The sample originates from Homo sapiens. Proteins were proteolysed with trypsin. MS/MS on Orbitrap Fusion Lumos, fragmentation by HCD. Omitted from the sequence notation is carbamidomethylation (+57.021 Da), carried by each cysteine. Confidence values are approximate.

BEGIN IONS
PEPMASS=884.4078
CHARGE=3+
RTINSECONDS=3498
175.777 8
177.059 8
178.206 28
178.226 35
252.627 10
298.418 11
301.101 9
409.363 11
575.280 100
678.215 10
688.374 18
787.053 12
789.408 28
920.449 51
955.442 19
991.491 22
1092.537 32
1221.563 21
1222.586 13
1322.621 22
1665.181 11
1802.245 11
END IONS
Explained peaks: y5 575.280; y6 +L 688.374; y7 +T 789.408; y8 +M 920.449; y9 +A 991.491; y10 +T 1092.537; y11 +E 1221.563; y12 +T 1322.621; b8 955.442
Assignment: IK(+114.04)DDGPSQSESATETAMTLPSESR
Confidence in the match: 90%
Monoisotopic mass: 2650.2028 Da | Matched intensity: 64% | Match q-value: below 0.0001 | Source protein: Leucine-rich repeat-containing protein 40 (LRRC40, Q9H9A6) | Residues: 369-392 | Species: Homo sapiens | Precursor neutral mass: 2650.202 Da | Residues whose order the peaks leave open: I1-Q8, S9-A12, P20-R24